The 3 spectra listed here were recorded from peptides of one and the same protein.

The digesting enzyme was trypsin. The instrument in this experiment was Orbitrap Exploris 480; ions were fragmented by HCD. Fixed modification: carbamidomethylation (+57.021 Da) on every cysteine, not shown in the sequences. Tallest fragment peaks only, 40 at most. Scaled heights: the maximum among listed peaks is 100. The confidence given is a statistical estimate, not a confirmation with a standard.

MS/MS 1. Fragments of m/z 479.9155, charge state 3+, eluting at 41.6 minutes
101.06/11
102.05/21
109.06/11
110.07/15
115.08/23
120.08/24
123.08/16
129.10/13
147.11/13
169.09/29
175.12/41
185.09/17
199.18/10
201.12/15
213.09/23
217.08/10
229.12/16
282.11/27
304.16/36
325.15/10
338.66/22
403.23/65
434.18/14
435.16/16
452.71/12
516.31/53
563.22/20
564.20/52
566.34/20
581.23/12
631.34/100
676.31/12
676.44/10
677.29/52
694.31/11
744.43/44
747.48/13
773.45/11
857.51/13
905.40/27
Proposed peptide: QEGHELLDLVER
ID confidence: 0.99
Alternatives: none
Explained peaks:
101.06/11 [?]
102.05/21 [imm(E)]
109.06/11 [?]
110.07/15 [imm(H)]
115.08/23 [?]
120.08/24 [?]
123.08/16 [?]
129.10/13 [?]
147.11/13 [?]
169.09/29 [?]
175.12/41 [y1]
185.09/17 [?]
199.18/10 [?]
201.12/15 [LD-CO internal]
213.09/23 [?]
217.08/10 [?]
229.12/16 [LD internal]
282.11/27 [b5-H2O^2]
304.16/36 [y2]
325.15/10 [?]
338.66/22 [b6-H2O^2]
403.23/65 [y3]
434.18/14 [b4-H2O]
435.16/16 [b4-NH3]
452.71/12 [b8-H2O^2]
516.31/53 [y4]
563.22/20 [b5-H2O]
564.20/52 [b5-NH3]
566.34/20 [?]
581.23/12 [b5]
631.34/100 [y5]
676.31/12 [b6-H2O]
676.44/10 [?]
677.29/52 [b6-NH3]
694.31/11 [b6]
744.43/44 [y6]
747.48/13 [?]
773.45/11 [?]
857.51/13 [y7]
905.40/27 [b8-NH3]

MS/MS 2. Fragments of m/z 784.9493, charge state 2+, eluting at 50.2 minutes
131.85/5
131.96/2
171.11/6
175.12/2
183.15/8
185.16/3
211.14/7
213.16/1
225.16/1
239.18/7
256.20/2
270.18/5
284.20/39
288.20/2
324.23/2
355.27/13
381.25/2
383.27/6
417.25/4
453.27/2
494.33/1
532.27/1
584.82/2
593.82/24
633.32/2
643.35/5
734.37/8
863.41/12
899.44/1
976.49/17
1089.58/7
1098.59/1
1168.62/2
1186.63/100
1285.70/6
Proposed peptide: IGIVPLLETTDELR
ID confidence: 0.99
Alternatives: none
Explained peaks:
131.85/5 [?]
131.96/2 [?]
171.11/6 [b2]
175.12/2 [y1]
183.15/8 [PL-CO internal]
185.16/3 [IV-CO internal]
211.14/7 [PL internal]
213.16/1 [IV internal]
225.16/1 [?]
239.18/7 [?]
256.20/2 [a3]
270.18/5 [GIV internal]
284.20/39 [b3]
288.20/2 [y2]
324.23/2 [PLL internal]
355.27/13 [a4]
381.25/2 [?]
383.27/6 [b4]
417.25/4 [y3]
453.27/2 [PLLE internal]
494.33/1 [?]
532.27/1 [y4]
584.82/2 [y10-H2O^2]
593.82/24 [y10^2]
633.32/2 [y5]
643.35/5 [y11^2]
734.37/8 [y6]
863.41/12 [y7]
899.44/1 [?]
976.49/17 [y8]
1089.58/7 [y9]
1098.59/1 [?]
1168.62/2 [y10-H2O]
1186.63/100 [y10]
1285.70/6 [y11]

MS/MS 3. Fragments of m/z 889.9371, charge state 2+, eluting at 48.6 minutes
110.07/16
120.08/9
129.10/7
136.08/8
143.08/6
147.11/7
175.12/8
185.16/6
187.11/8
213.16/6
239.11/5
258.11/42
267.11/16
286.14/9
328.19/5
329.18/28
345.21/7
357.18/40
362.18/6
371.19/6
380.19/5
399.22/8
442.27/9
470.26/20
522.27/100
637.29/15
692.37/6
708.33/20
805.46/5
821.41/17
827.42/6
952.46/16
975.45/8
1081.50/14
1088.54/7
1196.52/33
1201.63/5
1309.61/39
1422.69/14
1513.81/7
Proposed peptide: AADVILDEMLADPSYR
ID confidence: 0.99
Alternatives: none
Explained peaks:
110.07/16 [?]
120.08/9 [?]
129.10/7 [?]
136.08/8 [imm(Y)]
143.08/6 [b2]
147.11/7 [?]
175.12/8 [y1]
185.16/6 [VI-CO internal]
187.11/8 [?]
213.16/6 [VI internal]
239.11/5 [?]
258.11/42 [b3]
267.11/16 [?]
286.14/9 [ADV internal]
328.19/5 [DVI internal]
329.18/28 [a4]
345.21/7 [?]
357.18/40 [b4]
362.18/6 [?]
371.19/6 [?]
380.19/5 [?]
399.22/8 [ADVI internal]
442.27/9 [a5]
470.26/20 [b5]
522.27/100 [y4]
637.29/15 [y5]
692.37/6 [?]
708.33/20 [y6]
805.46/5 [?]
821.41/17 [y7]
827.42/6 [b8]
952.46/16 [y8]
975.45/8 [?]
1081.50/14 [y9]
1088.54/7 [?]
1196.52/33 [y10]
1201.63/5 [?]
1309.61/39 [y11]
1422.69/14 [y12]
1513.81/7 [?]

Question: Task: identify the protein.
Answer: Phosphoenolpyruvate carboxylase (ppc, D6B2N8, Streptomyces albidoflavus).

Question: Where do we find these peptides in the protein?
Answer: QEGHELLDLVER (51-62), IGIVPLLETTDELR (536-549), AADVILDEMLADPSYR (550-565).

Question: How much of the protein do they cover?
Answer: 42 of 928 residues; coverage 5%.